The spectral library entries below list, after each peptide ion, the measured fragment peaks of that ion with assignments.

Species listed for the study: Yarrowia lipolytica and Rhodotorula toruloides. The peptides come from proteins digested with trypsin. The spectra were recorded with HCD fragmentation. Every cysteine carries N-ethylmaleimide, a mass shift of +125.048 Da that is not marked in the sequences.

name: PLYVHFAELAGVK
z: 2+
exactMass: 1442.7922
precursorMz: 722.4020
peaks:
  129.101: 9  # y1-18
  136.075: 11  # imm. Y
  147.112: 14  # y1
  178.324: 34
  183.148: 37  # a2
  185.164: 14
  211.143: 42  # b2
  223.107: 15
  237.122: 57
  265.117: 21
  303.202: 13  # y3
  374.207: 57  # b3
  445.281: 13  # a4
  473.273: 18  # b4
  486.269: 30  # y9^2
  582.341: 11  # a5
  595.299: 25
  599.819: 10  # b11^2
  610.334: 17  # b5
  617.335: 62  # y11^2
  673.878: 23  # y12^2
  687.403: 28  # y7
  694.367: 25
  757.410: 18  # b6
  825.433: 12
  834.472: 49  # y8
  855.468: 9
  864.474: 27
  957.486: 23  # b8
  971.532: 100  # y9
  976.485: 16
  993.518: 17
  1070.596: 55  # y10
  1108.541: 26
  1125.641: 9
  1141.603: 10  # b10
  1179.582: 59
  1198.629: 17  # b11
  1233.658: 42  # y11
  1297.704: 13  # b12
Confidence: 0.99

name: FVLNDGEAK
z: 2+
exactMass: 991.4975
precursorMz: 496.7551
peaks:
  110.071: 9
  120.080: 38  # imm. F
  129.102: 3  # y1-18
  130.086: 2  # y1-17
  136.075: 4
  147.112: 3  # y1
  175.119: 3
  177.101: 2
  178.314: 3
  185.165: 2
  218.149: 4  # y2
  219.149: 69  # a2
  247.144: 25  # b2
  251.151: 2
  310.114: 2
  373.688: 2  # y7^2
  383.196: 2
  383.275: 2
  403.177: 2
  404.213: 6  # y4
  414.704: 2  # y8-17^2
  425.204: 3
  439.202: 2
  464.687: 3
  468.366: 6
  519.242: 5  # y5
  601.304: 4
  616.256: 2  # y6-17
  617.271: 2
  619.323: 2
  633.284: 22  # y6
  699.773: 2
  722.333: 1
  729.344: 2  # y7-17
  731.347: 2
  732.344: 2
  740.341: 2
  746.367: 100  # y7
  787.405: 2
  845.436: 11  # y8
Confidence: 0.99

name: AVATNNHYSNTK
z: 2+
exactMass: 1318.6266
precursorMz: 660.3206
peaks:
  129.102: 5  # y1-18
  130.085: 6  # y1-17
  136.846: 3
  143.116: 44  # a2
  147.112: 8  # y1
  171.111: 30  # b2
  178.318: 12
  201.648: 3
  242.148: 13  # b3
  248.160: 9  # y2
  325.188: 5  # b4-18
  343.196: 6  # b4
  394.481: 4
  449.232: 19  # y4
  460.748: 4
  489.221: 8  # y8^2
  539.746: 44  # y9^2
  566.258: 25  # y10-18^2
  575.264: 100  # y10^2
  612.295: 22  # y5
  615.795: 5  # y11-18^2
  624.798: 14  # y11^2
  630.289: 4
  632.366: 27
  642.797: 9
  651.312: 44  # p-18^2
  651.803: 37  # p-17^2
  689.090: 5
  708.341: 9  # b7
  749.353: 20  # y6
  863.402: 10  # y7
  871.402: 7  # b8
  958.434: 10  # b9
  977.438: 29  # y8
  1072.460: 5
  1078.477: 25  # y9
  1131.510: 6  # y10-18
  1132.492: 11  # y10-17
  1149.519: 51  # y10
  1173.527: 7  # b11
Confidence: 0.99